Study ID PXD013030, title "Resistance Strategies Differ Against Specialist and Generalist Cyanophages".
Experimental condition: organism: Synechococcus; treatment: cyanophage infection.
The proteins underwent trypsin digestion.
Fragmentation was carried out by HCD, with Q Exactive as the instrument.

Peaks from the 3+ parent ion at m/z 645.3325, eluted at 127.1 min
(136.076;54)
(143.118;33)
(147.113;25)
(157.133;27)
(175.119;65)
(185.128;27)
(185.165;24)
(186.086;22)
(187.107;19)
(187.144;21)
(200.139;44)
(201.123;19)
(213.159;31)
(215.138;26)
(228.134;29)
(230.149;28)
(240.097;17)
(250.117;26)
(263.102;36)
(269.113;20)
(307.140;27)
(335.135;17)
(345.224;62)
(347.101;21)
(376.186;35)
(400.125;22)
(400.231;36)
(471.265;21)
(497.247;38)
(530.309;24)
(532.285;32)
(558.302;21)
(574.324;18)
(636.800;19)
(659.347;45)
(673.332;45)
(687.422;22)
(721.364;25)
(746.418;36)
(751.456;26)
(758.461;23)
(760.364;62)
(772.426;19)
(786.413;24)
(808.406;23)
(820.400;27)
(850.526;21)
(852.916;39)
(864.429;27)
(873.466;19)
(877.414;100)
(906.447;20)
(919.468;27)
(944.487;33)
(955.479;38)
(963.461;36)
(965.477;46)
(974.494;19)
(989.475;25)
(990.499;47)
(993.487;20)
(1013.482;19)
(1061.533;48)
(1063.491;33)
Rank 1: TKC[Carbamidomethyl]DALAIAIGTSH[Carbamidomethyl]GAYK (prob. 30%) or TKC[Carbamidomethyl]DALAIAIGTSHGAYK[Carbamidomethyl] (prob. 5%)
The fragments leave the site open.
Precursor neutral mass: 1932.976 Da
Fragment assignments (best match):
immonium Y	136.076
y1+	147.113
b2+	230.149
int. C[Carbamidomethyl]DA	347.101
b7+	760.364
y7+	820.400
y16++	852.916
y8+	877.414
b9+	944.487
y9+	990.499
y10+	1061.533